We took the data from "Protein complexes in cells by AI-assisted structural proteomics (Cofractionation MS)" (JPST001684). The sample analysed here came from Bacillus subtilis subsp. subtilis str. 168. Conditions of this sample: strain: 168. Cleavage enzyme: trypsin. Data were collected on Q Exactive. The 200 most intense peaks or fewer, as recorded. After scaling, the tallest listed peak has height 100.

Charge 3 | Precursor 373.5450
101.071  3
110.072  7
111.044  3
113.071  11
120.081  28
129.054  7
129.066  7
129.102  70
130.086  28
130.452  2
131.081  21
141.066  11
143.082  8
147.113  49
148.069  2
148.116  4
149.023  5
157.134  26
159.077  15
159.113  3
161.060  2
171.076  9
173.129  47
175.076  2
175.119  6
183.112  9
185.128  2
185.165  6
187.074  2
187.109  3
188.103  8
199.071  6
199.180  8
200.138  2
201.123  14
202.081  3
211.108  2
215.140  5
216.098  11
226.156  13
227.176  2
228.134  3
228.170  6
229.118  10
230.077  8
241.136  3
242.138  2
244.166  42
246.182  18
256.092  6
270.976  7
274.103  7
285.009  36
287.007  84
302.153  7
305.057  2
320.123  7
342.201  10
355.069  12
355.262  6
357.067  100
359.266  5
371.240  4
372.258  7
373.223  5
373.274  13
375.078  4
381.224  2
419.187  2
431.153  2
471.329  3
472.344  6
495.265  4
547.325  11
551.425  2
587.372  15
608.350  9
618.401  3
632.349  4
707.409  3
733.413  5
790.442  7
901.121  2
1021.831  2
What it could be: {"INTGDFVKPK": "confident, 99%"}
Elemental formula: C51H83N13O15; Calculated mass: 1117.6132 Da; Explained intensity: 26%; Backbone bonds with an ion: 6 of 9; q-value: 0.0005; Neutral mass: 1117.613 Da
Fragment assignments: 147.113 = y1, 244.166 = y2, 471.329 = y4, 618.401 = y5, 790.442 = y7, 228.134 = b2, 129.102 = y1-H2O, 130.086 = y1-NH3, 226.156 = y2-H2O, 211.108 = b2-NH3, 200.138 = a2, 120.081 = immonium F, 148.116 = y1 13C